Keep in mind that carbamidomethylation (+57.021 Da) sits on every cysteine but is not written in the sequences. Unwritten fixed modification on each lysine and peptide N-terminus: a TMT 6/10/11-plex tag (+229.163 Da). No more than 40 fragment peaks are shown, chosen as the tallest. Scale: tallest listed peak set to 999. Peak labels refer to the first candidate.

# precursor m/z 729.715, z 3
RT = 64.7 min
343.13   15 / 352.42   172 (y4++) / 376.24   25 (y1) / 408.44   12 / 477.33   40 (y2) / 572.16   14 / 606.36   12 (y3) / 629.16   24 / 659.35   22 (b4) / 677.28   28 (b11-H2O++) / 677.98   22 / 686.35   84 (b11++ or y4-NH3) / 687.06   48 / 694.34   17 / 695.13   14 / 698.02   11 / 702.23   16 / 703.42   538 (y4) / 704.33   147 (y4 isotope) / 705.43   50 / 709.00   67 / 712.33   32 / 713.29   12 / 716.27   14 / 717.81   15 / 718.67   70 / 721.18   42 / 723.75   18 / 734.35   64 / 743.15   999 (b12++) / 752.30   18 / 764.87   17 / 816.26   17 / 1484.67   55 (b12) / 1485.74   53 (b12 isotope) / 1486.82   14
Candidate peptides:
1) SDLNGPTDNNNIPETK, probability 90%
Molecular formula: C86[13C]8H153N23[15N]2O34; Monoisotopic mass: 2186.1221 Da; Explained intensity: 77%; Bond coverage: 5 of 15; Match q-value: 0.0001; Taxon: Mus musculus; Observed mass: 2186.123 Da

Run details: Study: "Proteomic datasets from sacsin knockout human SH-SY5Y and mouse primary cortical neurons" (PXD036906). Species: Mus musculus. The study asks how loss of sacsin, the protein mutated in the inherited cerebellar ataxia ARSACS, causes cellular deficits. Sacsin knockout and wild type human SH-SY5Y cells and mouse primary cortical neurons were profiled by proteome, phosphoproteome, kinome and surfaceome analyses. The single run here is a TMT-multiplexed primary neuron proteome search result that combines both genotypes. Proteins were subjected to digestion with trypsin. Fragmentation | CID. Fragments were measured at unit resolution, so match them within 0.5 m/z.